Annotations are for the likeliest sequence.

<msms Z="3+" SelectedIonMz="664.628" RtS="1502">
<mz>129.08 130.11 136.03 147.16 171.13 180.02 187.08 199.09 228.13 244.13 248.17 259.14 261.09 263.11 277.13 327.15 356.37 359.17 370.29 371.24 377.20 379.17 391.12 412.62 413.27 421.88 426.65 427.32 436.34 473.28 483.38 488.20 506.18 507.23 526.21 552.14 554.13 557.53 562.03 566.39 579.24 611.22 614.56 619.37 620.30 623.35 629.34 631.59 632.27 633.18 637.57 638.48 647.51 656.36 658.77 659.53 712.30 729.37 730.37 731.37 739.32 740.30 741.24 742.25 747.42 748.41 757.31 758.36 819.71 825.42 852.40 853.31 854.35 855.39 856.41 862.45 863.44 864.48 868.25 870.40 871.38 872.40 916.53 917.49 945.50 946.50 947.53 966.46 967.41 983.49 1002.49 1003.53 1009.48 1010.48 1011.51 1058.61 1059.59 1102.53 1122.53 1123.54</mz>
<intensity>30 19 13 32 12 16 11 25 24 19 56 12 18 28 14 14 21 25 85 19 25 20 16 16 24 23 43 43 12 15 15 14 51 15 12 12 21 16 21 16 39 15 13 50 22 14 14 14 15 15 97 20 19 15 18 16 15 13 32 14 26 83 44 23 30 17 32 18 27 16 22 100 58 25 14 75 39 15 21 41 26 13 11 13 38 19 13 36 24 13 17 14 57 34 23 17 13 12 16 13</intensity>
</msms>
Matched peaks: 740.30 (b7-NH3) | 862.45 (y7) | 1009.48 (y8) | 248.17 (y2) | 506.18 (y4) | 619.37 (y5) | 741.24 (b7-NH3 isotope) | 870.40 (b8) | 863.44 (y7 isotope) | 1010.48 (y8 isotope) | 757.31 (b7) | 730.37 (y6-NH3) | 147.16 (y1) | 747.42 (y6) | 871.38 (b8 isotope) | 739.32 (b7-H2O) | 377.20 (y3) | 199.09 (b2-NH3) | 852.40 (b8-H2O) | 620.30 (y5 isotope) | 562.03 (y9(2+)) | 379.17 (b7(2+)) | 758.36 (b7 isotope) | 748.41 (y6 isotope) | 1122.53 (y9) | 507.23 (y4 isotope) | 611.22 (b6-NH3) | 623.35 (b11(2+)) | 731.37 (y6-NH3 isotope) | 983.49 (b9) | 1123.54 (y9 isotope)
Sequences that fit: {"QSDCHGEIIM[Oxidation]DQLEETK": "99%"}
Elemental formula: C80H130N22O33S2 | Backbone bonds with an ion: 10 of 16 | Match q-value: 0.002 | From protein: CD59A glycoprotein (Cd59a, O55186) | Protein positions: 66-82 | Order not shown by the fragments: Q1-E7

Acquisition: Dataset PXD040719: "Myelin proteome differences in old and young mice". Sample source (organism): Mus musculus. Sample conditions: strain: C57BL/6J; material: sciatic nerve myelin fraction (pooled nerves); extract: myelin isolated by sucrose gradient ultracentrifugation. Protease for the digest: trypsin. Note that the data were acquired on Orbitrap Fusion Lumos with HCD fragmentation. Fragments were measured at unit resolution, so match them within 0.5 m/z.